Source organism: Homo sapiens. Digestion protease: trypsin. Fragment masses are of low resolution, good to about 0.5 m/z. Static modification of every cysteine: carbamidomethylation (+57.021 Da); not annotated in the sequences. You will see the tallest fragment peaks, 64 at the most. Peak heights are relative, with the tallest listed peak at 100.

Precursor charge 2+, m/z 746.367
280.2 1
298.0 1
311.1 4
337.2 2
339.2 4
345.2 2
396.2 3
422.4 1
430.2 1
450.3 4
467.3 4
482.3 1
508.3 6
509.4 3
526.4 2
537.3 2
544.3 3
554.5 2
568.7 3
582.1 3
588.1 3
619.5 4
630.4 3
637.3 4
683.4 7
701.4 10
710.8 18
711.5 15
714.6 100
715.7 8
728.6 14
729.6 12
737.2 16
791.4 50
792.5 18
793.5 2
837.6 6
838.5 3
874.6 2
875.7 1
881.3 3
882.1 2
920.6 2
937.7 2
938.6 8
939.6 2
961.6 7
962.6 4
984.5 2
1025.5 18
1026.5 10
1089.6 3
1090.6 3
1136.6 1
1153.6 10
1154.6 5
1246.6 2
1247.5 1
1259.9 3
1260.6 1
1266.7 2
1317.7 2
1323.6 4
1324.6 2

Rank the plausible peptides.
APGLQSM[Oxidation]PGEYVAR
Probability: 99%

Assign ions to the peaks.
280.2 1 none
298.0 1 none
311.1 4 none
337.2 2 none
339.2 4 b4
345.2 2 y3
396.2 3 y7 2+
422.4 1 none
430.2 1 none
450.3 4 b5-NH3
467.3 4 b5
482.3 1 none
508.3 6 y4
509.4 3 y4 isotope
526.4 2 none
537.3 2 b6-NH3
544.3 3 none
554.5 2 none
568.7 3 none
582.1 3 none
588.1 3 none
619.5 4 none
630.4 3 none
637.3 4 y5
683.4 7 b7-H2O
701.4 10 b7
710.8 18 y13 2+
711.5 15 none
714.6 100 none
715.7 8 none
728.6 14 none
729.6 12 none
737.2 16 precursor-H2O 2+
791.4 50 y7
792.5 18 y7 isotope
793.5 2 none
837.6 6 none
838.5 3 none
874.6 2 none
875.7 1 none
881.3 3 none
882.1 2 none
920.6 2 y8-H2O
937.7 2 none
938.6 8 y8
939.6 2 y8 isotope
961.6 7 none
962.6 4 none
984.5 2 b10
1025.5 18 y9
1026.5 10 y9 isotope
1089.6 3 none
1090.6 3 none
1136.6 1 none
1153.6 10 y10
1154.6 5 y10 isotope
1246.6 2 b12
1247.5 1 b12 isotope
1259.9 3 none
1260.6 1 none
1266.7 2 none
1317.7 2 b13
1323.6 4 y12
1324.6 2 y12 isotope

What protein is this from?
Isoform 2 of Homeobox protein Meis1 (MEIS1, O00470-2), residues 368 to 381.

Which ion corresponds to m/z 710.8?
m/z 710.8 is y13 2+: the last 13 residues (PGLQSMPGEYVAR), charge 2+.

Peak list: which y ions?
y3, y4, y5, y7, y8, y9, y10, y12 and y13.

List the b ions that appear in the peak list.
b4, b5, b7, b10, b12 and b13.